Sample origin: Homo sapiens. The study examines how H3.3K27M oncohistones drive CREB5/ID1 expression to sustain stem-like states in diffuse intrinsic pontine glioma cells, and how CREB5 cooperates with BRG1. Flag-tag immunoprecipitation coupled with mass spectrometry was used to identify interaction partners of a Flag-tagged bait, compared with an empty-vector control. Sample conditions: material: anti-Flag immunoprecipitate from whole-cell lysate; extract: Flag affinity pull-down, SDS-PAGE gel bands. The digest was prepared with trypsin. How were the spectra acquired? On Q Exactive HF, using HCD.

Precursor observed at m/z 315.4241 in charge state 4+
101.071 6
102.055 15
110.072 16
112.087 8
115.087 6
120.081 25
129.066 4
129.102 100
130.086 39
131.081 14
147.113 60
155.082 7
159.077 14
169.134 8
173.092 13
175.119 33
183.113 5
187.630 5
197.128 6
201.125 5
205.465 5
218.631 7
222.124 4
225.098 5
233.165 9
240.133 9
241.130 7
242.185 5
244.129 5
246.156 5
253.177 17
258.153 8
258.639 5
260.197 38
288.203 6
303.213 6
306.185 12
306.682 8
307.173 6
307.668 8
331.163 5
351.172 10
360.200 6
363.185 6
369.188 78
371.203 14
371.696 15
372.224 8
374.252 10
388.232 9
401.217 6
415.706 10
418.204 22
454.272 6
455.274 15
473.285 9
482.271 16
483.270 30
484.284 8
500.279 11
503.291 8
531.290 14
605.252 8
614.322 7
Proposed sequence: QKELEQEAKR
Reliability: 0.90
Formula: C52H91N17O19; Monoisotopic mass: 1257.6677 Da; Share of listed intensity explained: 18%; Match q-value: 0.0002; Protein: Microfibrillar-associated protein 1 (MFAP1, P55081); Position in protein: 222-231; Protein's organism: Homo sapiens; Measured neutral mass: 1257.667 Da; Residues the ladder does not order: Q1-Q6
Peak assignments:
175.12,y1
120.08,b2-H2O^2+
371.70,y6-H2O^2+
102.06,immonium E
374.25,y3
240.13,b2-NH3
307.67,y5-NH3^2+
503.29,y4
112.09,immonium R-NH3
614.32,y5-NH3
307.17,y5-H2O^2+
101.07,a1
303.21,y2
187.63,y3^2+